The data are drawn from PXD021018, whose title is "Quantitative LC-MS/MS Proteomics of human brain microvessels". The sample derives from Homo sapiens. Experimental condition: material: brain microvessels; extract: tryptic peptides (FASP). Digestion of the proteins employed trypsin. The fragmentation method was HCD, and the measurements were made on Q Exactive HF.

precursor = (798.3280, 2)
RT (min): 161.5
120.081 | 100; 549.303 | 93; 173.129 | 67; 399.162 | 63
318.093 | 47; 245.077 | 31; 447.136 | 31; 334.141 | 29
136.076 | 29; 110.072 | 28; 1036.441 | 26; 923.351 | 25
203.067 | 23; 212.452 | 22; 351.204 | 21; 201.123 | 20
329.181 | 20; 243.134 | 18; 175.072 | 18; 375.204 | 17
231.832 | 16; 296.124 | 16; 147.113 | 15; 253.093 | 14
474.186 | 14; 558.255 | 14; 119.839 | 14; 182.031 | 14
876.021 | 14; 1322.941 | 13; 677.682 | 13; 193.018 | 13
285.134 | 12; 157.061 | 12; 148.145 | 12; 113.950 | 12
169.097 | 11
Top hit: SDDELLDDFFHDQ
Conf.: near certain
Runners-up: none in contention
Monoisotopic mass: 1594.6423 Da
Precursor error: -0.6 ppm
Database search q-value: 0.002
Source protein: E3 ubiquitin-protein ligase HUWE1 (HUWE1, Q7Z6Z7)
Neutral mass: 1594.641 Da
Peptide ends: one end was not made by the enzyme
Explained peaks:
immonium F	120.081
y3	399.162
b3	318.093
y2-NH3	245.077
b4	447.136
immonium H	110.072
y8	1036.441
y7	923.351
b2	203.067
internal EL	243.134
a2	175.072
internal HD	253.093
internal FH	285.134